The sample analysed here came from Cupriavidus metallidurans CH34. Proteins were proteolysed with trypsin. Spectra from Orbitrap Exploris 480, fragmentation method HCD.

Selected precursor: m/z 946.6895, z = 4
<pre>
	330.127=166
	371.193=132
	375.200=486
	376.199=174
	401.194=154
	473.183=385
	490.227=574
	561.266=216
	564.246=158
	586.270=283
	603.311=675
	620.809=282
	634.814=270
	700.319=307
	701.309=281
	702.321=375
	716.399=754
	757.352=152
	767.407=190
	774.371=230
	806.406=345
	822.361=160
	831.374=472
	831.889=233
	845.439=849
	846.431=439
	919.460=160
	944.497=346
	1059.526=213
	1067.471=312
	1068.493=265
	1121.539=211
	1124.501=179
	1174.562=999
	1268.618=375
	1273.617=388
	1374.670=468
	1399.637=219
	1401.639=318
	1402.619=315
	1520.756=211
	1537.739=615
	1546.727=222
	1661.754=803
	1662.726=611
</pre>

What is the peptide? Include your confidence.
YLSPHHALSDFMFDPSC[Carbamidomethyl]QIYTVDDVELLDEAR (0.99)

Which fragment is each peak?
y3	375.200
y4	490.227
y5	603.311
y6	716.399
y7	845.439
y8	944.497
y9	1059.526
y10	1174.562
y11	1273.617
y12	1374.670
y13	1537.739
b7	806.406
b8	919.460
b10	1121.539
b10++	561.266
b11	1268.618
b11++	634.814
b12	1399.637
b12++	700.319
b13	1546.727
b14	1661.754
b14++	831.374
b18++	1067.471
b14-H2O++	822.361
PSC[Carbamidomethyl]Q internal	473.183
PSC[Carbamidomethyl]QI internal	586.270